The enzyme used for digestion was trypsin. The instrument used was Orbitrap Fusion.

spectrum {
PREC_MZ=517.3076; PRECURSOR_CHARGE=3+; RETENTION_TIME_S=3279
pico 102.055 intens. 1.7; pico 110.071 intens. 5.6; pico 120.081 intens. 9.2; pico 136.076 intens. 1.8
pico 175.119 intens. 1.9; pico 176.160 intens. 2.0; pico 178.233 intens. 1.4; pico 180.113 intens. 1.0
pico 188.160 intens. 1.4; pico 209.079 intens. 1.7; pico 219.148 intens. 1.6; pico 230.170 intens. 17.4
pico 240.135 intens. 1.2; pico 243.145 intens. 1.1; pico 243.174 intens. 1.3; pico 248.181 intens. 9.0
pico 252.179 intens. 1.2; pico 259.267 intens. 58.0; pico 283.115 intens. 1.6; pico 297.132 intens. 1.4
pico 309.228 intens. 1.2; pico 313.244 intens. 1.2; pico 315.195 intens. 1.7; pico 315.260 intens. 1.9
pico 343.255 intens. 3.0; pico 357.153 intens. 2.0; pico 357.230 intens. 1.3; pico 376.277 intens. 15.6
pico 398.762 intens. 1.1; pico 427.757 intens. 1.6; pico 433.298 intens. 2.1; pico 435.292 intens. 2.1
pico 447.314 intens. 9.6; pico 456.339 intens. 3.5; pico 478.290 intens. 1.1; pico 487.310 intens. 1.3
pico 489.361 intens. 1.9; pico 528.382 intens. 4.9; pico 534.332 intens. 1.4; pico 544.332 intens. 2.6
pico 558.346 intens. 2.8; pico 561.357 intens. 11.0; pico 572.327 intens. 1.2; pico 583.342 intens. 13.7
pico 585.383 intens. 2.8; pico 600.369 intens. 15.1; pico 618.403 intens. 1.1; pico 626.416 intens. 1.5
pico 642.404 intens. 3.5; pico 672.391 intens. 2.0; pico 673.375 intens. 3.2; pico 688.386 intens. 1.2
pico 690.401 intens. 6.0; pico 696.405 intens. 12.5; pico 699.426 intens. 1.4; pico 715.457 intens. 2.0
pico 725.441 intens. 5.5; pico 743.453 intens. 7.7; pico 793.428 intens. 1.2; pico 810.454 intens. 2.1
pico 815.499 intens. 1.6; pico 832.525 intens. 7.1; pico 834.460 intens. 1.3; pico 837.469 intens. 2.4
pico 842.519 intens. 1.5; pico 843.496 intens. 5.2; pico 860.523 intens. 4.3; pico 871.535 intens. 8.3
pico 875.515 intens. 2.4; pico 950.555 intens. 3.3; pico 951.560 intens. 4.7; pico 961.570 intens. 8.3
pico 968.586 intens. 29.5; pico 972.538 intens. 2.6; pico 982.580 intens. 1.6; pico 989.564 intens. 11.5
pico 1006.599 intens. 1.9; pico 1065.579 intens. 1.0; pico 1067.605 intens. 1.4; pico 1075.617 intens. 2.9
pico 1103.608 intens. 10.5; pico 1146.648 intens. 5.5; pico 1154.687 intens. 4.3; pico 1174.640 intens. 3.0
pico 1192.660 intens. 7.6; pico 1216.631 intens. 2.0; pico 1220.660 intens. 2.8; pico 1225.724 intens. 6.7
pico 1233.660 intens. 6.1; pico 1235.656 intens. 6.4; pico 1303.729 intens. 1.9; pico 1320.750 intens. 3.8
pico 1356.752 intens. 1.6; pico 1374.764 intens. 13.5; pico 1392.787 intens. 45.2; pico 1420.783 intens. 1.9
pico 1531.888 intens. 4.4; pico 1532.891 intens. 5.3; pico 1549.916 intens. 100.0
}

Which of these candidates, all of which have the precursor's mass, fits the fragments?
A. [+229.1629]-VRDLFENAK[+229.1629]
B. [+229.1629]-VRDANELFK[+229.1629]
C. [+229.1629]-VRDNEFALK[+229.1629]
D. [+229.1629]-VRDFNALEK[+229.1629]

A = [+229.1629]-VRDLFENAK[+229.1629].

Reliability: high
Fragment annotation: p (1549.916), whole tag (230.170), y1 (376.277), b3 (600.369), b3-NH3 (583.342), b6 (989.564), y3 (561.357), b7 (1103.608), y2 (447.314), imm(F) (120.081), a6 (961.570), a5 (832.525), y4 (690.401), a8 (1146.648), b5-NH3 (843.496), b5 (860.523), y6 (950.555), y4-NH3 (673.375), b8 (1174.640), a7 (1075.617), b6-NH3 (972.538), y3-NH3 (544.332), y5 (837.469), y4-H2O (672.391), imm(E) (102.055), b2^2+ (243.174), b4^2+ (357.230), y7 (1065.579)